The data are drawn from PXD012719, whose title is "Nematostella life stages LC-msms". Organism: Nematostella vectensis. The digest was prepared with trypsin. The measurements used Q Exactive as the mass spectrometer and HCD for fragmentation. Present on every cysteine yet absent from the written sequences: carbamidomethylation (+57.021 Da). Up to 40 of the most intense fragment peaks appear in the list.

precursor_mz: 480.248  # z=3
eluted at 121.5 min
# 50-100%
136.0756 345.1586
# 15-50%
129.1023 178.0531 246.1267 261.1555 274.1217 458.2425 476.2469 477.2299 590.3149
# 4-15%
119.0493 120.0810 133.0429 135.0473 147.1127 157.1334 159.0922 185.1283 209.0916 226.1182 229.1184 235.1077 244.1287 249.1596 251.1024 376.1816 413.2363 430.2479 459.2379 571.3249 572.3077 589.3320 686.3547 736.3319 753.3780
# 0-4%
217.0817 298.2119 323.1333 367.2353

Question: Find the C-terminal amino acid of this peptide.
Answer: K = lysine.

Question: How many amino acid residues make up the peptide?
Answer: Number of residues: 12.

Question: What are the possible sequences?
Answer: CLALLDYLTN[+0.9840]NK (0.98)

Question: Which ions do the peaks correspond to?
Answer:
129.1023	y1-H2O
133.0429	a1
136.0756	imm(Y)
147.1127	y1
157.1334	internal LA-CO
185.1283	internal LA
217.0817	internal TN[+0.9840]
229.1184	internal LD
244.1287	y2-NH3
246.1267	a2
261.1555	y2
274.1217	b2
298.2119	internal LAL
345.1586	b3
376.1816	y3
413.2363	internal ALLD
430.2479	a4
458.2425	b4
477.2299	y4
571.3249	b5
572.3077	y5-H2O
590.3149	y5
686.3547	b6
753.3780	y6